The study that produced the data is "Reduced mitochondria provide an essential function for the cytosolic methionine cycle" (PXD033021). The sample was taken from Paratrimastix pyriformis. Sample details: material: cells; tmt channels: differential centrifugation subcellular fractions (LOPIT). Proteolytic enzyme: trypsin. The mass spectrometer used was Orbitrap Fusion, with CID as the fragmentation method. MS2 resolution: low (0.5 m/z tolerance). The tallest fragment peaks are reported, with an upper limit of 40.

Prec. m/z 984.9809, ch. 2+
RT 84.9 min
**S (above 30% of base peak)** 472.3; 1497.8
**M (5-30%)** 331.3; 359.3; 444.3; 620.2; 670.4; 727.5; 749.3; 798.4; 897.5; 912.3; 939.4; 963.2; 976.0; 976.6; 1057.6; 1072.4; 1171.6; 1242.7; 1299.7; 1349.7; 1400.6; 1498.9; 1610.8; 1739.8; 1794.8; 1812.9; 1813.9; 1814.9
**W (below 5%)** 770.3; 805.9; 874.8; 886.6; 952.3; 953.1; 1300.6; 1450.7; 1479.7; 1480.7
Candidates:
- (+229.16)-ELPTGAVC(+57.02)YETSQER	99%
Mods: a TMT 6/10/11-plex tag on the N-terminus and carbamidomethylation on C8
Calculated monoisotopic mass: 1967.9461 Da
Backbone bonds with an ion: 12 of 14
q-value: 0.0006
Protein: tRNA (Guanine-N(7)-)-methyltransferase subunit TRM82 (PAPYR_9392, A0ABQ8U8L1)
Taxon: Paratrimastix pyriformis
Measured neutral mass: 1967.947 Da
Identified fragments:
a1: 331.3
b1: 359.3
a2: 444.3
b2: 472.3
y5: 620.2
b4: 670.4
b5: 727.5
y6: 749.3
a6: 770.3
b6: 798.4
y14 2+: 805.9
b7: 897.5
y7: 912.3
p-H2O 2+: 976.0
b8: 1057.6
y8: 1072.4
y9: 1171.6
y10: 1242.7
y11: 1299.7
y11 iso1: 1300.6
b10: 1349.7
y12: 1400.6
b11: 1450.7
y13-H2O: 1479.7
y13: 1497.8
y13 iso1: 1498.9
y14: 1610.8
b14: 1794.8